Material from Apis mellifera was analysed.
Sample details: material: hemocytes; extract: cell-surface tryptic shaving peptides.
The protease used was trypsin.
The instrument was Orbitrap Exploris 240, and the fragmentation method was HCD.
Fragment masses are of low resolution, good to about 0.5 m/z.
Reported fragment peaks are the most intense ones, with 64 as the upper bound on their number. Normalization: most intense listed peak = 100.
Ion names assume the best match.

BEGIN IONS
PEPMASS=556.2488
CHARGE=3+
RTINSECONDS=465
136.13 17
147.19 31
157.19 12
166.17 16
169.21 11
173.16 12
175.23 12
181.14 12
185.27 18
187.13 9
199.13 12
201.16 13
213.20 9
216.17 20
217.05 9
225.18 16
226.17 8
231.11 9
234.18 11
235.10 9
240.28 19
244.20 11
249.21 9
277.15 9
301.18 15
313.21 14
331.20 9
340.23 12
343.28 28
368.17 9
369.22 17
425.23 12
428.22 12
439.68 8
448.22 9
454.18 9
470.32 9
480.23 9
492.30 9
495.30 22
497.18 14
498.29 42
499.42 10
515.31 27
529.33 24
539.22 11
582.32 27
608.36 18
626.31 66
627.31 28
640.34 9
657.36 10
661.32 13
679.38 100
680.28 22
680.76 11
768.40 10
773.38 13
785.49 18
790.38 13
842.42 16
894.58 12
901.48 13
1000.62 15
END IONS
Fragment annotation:
147.19  y1
234.18  y2
495.30  y5
582.32  y6
679.38  y7
340.23  y7 2+
225.18  b2
369.22  b4
185.27  b4 2+
498.29  b5
626.31  b6
773.38  b7
216.17  y2-H2O
480.23  b5-H2O
842.42  b8-H2O
499.42  b5 iso1
627.31  b6 iso1
680.28  y7 iso1
Proposed peptide: HSSGEQFSQPSSSSSK
Assignment confidence: 99%
Runners-up: n/a
Elemental formula: C67H103N21O29; Calculated mass: 1665.7231 Da; Cleavages seen: 10 of 15; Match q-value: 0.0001; Observed mass: 1665.725 Da; Residues the ladder does not order: H1-S2, S3-G4, S8-Q9